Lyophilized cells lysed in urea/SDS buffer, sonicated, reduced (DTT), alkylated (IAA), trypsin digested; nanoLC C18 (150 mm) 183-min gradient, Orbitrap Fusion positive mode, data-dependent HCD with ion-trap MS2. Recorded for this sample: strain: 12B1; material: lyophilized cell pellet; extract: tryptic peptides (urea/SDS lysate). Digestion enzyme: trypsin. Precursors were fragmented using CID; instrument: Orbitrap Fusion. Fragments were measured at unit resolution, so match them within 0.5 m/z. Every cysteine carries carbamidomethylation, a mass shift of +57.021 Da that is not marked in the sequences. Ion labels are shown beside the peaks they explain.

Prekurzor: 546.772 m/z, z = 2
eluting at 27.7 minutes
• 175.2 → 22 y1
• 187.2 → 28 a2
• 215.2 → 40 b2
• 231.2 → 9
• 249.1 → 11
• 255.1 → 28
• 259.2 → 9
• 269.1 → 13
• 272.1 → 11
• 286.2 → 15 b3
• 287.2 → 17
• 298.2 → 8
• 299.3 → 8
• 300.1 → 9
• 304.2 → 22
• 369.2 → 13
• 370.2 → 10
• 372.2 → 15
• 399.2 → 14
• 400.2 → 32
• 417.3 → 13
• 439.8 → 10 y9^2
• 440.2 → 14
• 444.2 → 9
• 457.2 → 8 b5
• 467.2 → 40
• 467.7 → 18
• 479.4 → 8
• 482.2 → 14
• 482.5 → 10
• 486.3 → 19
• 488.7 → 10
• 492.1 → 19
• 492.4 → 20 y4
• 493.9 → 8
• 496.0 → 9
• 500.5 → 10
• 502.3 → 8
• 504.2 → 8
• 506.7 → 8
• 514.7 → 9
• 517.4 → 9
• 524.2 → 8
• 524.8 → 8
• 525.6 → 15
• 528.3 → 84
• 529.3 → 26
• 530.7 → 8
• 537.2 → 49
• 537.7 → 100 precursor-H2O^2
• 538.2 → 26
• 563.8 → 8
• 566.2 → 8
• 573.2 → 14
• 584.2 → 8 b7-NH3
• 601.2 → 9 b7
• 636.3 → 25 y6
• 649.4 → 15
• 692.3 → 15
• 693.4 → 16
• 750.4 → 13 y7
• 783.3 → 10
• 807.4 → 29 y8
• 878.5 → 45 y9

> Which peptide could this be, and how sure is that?
TLAGNGSPGYR
Conf.: 99%